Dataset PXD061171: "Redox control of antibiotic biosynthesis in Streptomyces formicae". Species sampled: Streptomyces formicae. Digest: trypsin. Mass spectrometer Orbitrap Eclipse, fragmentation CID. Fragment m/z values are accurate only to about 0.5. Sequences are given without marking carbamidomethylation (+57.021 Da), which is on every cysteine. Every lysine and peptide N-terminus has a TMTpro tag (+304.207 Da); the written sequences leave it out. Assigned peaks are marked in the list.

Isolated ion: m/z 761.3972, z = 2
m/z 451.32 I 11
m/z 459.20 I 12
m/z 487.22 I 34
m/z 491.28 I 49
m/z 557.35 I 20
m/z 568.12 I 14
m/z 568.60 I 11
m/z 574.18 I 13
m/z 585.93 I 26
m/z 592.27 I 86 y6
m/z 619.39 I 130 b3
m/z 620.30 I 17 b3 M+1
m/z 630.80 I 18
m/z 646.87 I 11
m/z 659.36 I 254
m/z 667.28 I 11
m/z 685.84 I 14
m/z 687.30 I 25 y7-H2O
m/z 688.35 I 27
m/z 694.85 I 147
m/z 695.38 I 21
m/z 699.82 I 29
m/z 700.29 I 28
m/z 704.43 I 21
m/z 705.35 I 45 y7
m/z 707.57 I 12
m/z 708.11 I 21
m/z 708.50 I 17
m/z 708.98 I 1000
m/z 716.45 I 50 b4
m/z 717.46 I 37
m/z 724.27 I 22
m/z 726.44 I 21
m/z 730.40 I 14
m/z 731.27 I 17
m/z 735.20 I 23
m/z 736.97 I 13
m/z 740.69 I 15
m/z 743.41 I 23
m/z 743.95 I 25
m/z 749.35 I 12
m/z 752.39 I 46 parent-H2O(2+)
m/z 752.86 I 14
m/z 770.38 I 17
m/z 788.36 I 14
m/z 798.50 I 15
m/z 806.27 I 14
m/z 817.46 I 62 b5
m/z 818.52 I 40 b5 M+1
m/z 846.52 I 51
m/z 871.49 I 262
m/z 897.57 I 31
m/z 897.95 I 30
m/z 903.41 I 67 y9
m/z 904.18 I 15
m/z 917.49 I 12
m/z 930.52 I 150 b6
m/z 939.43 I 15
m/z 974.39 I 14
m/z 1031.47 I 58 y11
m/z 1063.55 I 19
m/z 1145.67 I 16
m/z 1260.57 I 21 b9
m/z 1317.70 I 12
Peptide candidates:
1. WGAPTITNDGVS [99%]
Modifications: only the fixed ones
Elemental formula: C61[13C]7H105N15[15N]2O22
Intensity explained: 23%
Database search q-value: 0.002
Neutral mass: 1520.780 Da
Peptide ends: one end was not made by the enzyme